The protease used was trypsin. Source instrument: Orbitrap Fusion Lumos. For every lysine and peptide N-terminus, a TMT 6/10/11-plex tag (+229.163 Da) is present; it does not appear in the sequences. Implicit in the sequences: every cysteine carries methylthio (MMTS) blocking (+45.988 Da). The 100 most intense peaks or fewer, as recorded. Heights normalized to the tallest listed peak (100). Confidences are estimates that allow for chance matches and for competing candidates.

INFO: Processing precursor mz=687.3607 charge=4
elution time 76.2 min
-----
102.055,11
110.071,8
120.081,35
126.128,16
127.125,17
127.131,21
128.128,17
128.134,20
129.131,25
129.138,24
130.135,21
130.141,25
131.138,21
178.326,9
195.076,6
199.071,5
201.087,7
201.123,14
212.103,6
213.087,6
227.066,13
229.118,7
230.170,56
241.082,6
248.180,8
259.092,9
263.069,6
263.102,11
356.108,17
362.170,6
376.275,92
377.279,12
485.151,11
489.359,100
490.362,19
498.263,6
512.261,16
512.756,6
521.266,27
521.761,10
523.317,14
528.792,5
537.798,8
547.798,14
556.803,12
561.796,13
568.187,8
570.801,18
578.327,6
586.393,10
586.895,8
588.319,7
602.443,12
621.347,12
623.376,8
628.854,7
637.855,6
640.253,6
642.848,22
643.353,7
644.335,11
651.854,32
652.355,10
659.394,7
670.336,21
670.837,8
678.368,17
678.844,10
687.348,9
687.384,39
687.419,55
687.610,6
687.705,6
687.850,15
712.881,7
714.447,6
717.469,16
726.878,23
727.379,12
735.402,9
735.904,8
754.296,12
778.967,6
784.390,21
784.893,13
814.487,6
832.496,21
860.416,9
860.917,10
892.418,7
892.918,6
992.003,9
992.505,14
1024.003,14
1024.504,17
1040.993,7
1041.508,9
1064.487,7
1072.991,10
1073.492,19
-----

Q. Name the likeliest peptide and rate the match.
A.
- S(+79.97)NENLDKIDM(+15.99)SLDDIIK (prob. 99%)

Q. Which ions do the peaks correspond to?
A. E immonium (102.055); tag reporter (126.128); tag reporter (127.125); tag reporter (127.131); tag reporter (128.128); tag reporter (128.134); tag reporter (129.131); tag reporter (129.138); tag reporter (130.135); tag reporter (130.141); tag reporter (131.138); intact tag (230.170); y1 (376.275); y1 13C (377.279); y2 (489.359); y2 13C (490.362); y16++++ (588.319); y3 (602.443); b7-H3PO4++ (621.347); b3 (640.253); b7++ (670.336); b7++ 13C (670.837); y4 (717.469); b8++ (726.878); b8++ 13C (727.379); b9-H3PO4++ (735.402); b9-H3PO4++ 13C (735.904); b4 (754.296); b9++ (784.390); b9++ 13C (784.893); y5-H2O (814.487); y5 (832.496); b11-H2O++ (892.418); b11-H2O++ 13C (892.918); b14-H3PO4++ (1024.003); b14-H3PO4++ 13C (1024.504); b14-NH3++ (1064.487); b14++ (1072.991); b14++ 13C (1073.492)